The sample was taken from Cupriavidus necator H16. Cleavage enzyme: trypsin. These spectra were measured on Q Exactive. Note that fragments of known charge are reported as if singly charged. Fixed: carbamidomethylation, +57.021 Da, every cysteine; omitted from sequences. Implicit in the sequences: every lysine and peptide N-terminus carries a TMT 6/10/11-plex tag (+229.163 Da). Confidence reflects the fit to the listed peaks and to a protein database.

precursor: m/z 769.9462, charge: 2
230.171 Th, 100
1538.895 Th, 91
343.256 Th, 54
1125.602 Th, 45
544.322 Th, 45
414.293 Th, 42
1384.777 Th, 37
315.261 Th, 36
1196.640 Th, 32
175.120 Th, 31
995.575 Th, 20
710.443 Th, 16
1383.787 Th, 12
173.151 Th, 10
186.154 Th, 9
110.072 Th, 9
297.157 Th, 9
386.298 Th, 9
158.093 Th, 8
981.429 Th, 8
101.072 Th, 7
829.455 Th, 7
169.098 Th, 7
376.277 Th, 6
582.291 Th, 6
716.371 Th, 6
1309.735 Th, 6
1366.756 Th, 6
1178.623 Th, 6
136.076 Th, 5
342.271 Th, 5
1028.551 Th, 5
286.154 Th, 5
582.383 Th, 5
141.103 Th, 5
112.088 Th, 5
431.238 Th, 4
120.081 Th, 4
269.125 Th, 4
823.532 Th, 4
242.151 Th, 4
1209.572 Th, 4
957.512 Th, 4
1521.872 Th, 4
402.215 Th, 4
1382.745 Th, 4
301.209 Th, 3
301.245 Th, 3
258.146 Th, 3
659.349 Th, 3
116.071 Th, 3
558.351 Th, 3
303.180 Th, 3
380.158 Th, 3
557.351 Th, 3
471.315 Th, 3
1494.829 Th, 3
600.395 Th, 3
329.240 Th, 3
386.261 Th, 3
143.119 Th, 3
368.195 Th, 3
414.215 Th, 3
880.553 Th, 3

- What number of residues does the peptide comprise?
  The peptide has 12 residues.

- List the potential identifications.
  IAPAQLGDIQQR
ID confidence: 99%

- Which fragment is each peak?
  101.07 is imm. Q, 112.09 is imm. R-NH3, 141.10 is AP-CO internal, 158.09 is y1-NH3, 169.10 is AP internal, 175.12 is y1, 230.17 is tag ion, 242.15 is QL internal, 286.15 is y2-NH3, 297.16 is PAQ internal, 303.18 is y2, 315.26 is a1, 343.26 is b1, 368.20 is APAQ internal, 386.30 is a2, 414.22 is y3-NH3, 414.29 is b2, 431.24 is y3, 544.32 is y4, 582.29 is PAQLGD internal, 582.38 is b4, 659.35 is y5, 710.44 is b5, 716.37 is y6, 823.53 is b6, 829.46 is y7, 880.55 is b7, 957.51 is y8, 995.58 is b8, 1028.55 is y9, 1125.60 is y10, 1178.62 is y11-H2O, 1196.64 is y11, 1538.90 is precursor

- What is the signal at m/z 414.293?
  It is b2 at m/z 414.293: the first 2 residues (IA), charge 1+.

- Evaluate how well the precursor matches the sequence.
  m/z (calc) = 769.9462; error = -0.1 ppm.

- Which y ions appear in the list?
  y1, y2, y3, y4, y5, y6, y7, y8, y9, y10 and y11.